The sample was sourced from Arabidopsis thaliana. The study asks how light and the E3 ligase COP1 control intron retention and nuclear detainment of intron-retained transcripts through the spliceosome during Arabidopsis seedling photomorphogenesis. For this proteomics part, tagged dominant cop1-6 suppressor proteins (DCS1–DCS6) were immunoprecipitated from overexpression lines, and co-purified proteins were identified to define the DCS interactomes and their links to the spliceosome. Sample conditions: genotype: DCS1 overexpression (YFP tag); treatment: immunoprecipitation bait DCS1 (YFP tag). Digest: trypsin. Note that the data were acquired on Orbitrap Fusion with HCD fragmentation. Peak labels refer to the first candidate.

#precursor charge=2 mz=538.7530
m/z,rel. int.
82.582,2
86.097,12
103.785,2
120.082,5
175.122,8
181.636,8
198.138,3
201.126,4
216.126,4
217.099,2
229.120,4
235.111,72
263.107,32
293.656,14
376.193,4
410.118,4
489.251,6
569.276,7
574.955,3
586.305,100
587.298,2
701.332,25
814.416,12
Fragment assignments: 175.122 = y1 +R; 489.251 = y4 +AQD; 586.305 = y5 +P; 293.656 = y5(2+); 701.332 = y6 +D; 814.416 = y7 +L; 263.107 = b2 +DF; 376.193 = b3 +L; 569.276 = y5-NH3; 235.111 = a2; 201.126 = internal LD-CO; 229.120 = internal LD; 86.097 = imm L/I; 120.082 = imm F
Ranking:
  DFLDPAQDR 0.99
Modifications: none
Elemental formula: C46H69N13O17
Calculated monoisotopic mass: 1075.4934 Da
Precursor mass error: -1.8 ppm
Explained intensity: 91%
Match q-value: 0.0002
Observed mass: 1075.491 Da
Order taken from the database: D1-F2, A6-D8